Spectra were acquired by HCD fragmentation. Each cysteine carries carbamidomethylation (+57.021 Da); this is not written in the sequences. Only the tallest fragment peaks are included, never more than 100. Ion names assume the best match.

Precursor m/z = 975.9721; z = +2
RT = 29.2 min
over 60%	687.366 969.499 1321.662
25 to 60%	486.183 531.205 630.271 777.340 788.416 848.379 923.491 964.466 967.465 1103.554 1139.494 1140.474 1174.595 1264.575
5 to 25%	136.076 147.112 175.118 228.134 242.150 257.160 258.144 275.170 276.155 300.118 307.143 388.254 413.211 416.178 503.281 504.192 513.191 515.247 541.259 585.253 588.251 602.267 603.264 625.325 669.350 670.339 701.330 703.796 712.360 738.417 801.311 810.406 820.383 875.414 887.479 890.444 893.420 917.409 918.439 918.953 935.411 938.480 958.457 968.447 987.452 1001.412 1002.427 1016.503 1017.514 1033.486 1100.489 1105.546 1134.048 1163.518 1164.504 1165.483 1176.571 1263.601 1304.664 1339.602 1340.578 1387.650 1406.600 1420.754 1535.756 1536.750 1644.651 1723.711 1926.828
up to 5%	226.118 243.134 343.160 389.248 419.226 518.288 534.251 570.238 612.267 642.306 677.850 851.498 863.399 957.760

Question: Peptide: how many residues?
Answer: 18 residues.

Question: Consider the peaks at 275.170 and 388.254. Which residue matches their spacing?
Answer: Observed difference: 113.084. Matching residue: leucine or isoleucine (L/I). Residue mass: 113.084.

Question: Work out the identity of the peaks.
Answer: 147.11 -> y1; 275.17 -> y2; 388.25 -> y3; 503.28 -> y4; 687.37 -> y6; 788.42 -> y7; 887.48 -> y8; 1103.55 -> y10; 1174.60 -> y11; 1321.66 -> y12; 1535.76 -> y14; 416.18 -> b4; 531.21 -> b5; 630.27 -> b6; 777.34 -> b7; 848.38 -> b8; 935.41 -> b9; 1163.52 -> b11; 1264.58 -> b12; 257.16 -> y2-H2O; 258.14 -> y2-NH3; 669.35 -> y6-H2O; 670.34 -> y6-NH3; 513.19 -> b5-H2O; 612.27 -> b6-H2O; 917.41 -> b9-H2O; 820.38 -> a8; 967.47 -> precursor-NH3(2+); 242.15 -> int LQ; 300.12 -> int PSD; 541.26 -> int PSDLQ; 1536.75 -> y14+i

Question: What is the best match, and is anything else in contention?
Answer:
* DGDKDVFASEVTPSDLQK, 0.99